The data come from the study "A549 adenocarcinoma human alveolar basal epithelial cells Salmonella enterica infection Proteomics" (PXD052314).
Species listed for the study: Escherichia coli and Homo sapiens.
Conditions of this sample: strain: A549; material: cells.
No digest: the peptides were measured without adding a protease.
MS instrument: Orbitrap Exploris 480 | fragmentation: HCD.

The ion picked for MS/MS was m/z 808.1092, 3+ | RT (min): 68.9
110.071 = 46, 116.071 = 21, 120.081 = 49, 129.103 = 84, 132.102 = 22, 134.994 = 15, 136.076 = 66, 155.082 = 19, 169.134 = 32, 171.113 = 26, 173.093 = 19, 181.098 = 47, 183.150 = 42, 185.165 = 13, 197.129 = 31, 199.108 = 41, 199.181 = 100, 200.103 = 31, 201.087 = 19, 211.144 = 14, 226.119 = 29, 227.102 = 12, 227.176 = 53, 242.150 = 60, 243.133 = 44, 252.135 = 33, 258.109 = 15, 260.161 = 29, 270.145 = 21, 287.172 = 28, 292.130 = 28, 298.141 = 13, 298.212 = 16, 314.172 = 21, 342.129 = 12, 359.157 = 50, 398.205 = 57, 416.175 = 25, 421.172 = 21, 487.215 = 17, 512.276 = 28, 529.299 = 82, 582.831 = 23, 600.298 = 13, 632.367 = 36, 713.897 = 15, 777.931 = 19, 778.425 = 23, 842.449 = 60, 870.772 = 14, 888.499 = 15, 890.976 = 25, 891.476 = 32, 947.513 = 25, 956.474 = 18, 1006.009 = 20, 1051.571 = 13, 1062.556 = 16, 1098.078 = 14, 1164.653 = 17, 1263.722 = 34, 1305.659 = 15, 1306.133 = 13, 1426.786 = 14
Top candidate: RKLAQQYYLVYQEPIPTAQL (near certain, 98%)
Molecular formula: C113H176N28O31 | Monoisotopic mass: 2421.3056 Da | Explained intensity: 43% | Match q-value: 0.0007 | Source protein: Proteasome subunit alpha type-2 (PSMA2, P25787) | Organism: Homo sapiens | Neutral mass: 2421.306 Da
Annotation:
y1: 132.102
immonium Y: 136.076
y2-H2O: 242.150
y2-NH3: 243.133
internal PTA-H2O: 252.135
y2: 260.161
internal PTA: 270.145
y3-NH3: 314.172
internal PTAQ: 398.205
internal YQE: 421.172
y5-NH3: 512.276
y5: 529.299
b9^2+: 582.831
b10^2+: 632.367
b11^2+: 713.897
b12^2+: 777.931
b13^2+: 842.449
b7: 888.499
b14^2+: 890.976
b14^2+ iso1: 891.476
b15^2+: 947.513
b8: 1051.571
b9: 1164.653
b10: 1263.722
b11: 1426.786